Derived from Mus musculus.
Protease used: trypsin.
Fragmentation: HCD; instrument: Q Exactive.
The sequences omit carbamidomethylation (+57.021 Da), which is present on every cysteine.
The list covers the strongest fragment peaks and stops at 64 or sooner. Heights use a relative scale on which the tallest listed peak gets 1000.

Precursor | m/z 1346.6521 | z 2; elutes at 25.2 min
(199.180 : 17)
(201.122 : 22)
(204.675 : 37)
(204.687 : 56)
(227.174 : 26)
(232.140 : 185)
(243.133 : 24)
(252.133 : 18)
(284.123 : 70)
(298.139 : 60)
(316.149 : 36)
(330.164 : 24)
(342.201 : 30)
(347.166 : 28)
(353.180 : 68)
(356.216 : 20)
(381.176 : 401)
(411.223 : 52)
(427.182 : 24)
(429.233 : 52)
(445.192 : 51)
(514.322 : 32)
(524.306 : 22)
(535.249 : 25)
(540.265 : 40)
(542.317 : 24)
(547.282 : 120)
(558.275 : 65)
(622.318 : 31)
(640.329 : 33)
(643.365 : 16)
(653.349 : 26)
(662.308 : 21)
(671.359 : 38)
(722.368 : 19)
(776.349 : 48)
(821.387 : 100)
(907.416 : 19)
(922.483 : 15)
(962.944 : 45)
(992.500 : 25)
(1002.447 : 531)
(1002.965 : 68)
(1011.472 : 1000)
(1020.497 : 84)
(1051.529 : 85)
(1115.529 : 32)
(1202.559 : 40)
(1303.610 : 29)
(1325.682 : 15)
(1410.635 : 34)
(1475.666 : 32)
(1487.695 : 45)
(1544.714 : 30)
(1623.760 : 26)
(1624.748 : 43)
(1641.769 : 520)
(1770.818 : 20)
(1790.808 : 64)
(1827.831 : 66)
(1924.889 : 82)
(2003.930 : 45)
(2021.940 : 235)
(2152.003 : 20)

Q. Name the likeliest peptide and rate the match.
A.
* LLDSLEPPGEPGPSTSIPENDTVDGR (0.99)

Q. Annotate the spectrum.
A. 199.180 (a(2)) | 201.122 (internal SL) | 227.174 (b(2)) | 232.140 (y(2)) | 243.133 (internal LE) | 252.133 (internal PPG) | 284.123 (internal PGE) | 298.139 (internal LDS-H2O) | 316.149 (internal LDS) | 330.164 (internal SLE) | 342.201 (b(3)) | 347.166 (y(3)) | 381.176 (internal EPPG) | 411.223 (b(4)-H2O) | 429.233 (b(4)) | 445.192 (internal DSLE) | 514.322 (a(5)) | 524.306 (b(5)-H2O) | 535.249 (internal PPGEPG) | 542.317 (b(5)) | 547.282 (y(5)) | 643.365 (a(6)) | 653.349 (b(6)-H2O) | 662.308 (y(6)) | 671.359 (b(6)) | 776.349 (y(7)) | 821.387 (y(16)(2+)) | 922.483 (b(9)) | 962.944 (y(19)(2+)) | 1002.447 (y(9)) | 1002.965 (y(20)-NH3(2+)) | 1011.472 (y(20)(2+)) | 1051.529 (b(10)) | 1115.529 (y(10)) | 1202.559 (y(11)) | 1303.610 (y(12)) | 1487.695 (y(14)) | 1544.714 (y(15)) | 1623.760 (y(16)-H2O) | 1624.748 (y(16)-NH3) | 1641.769 (y(16)) | 1770.818 (y(17)) | 1827.831 (y(18)) | 1924.889 (y(19)) | 2003.930 (y(20)-H2O) | 2021.940 (y(20))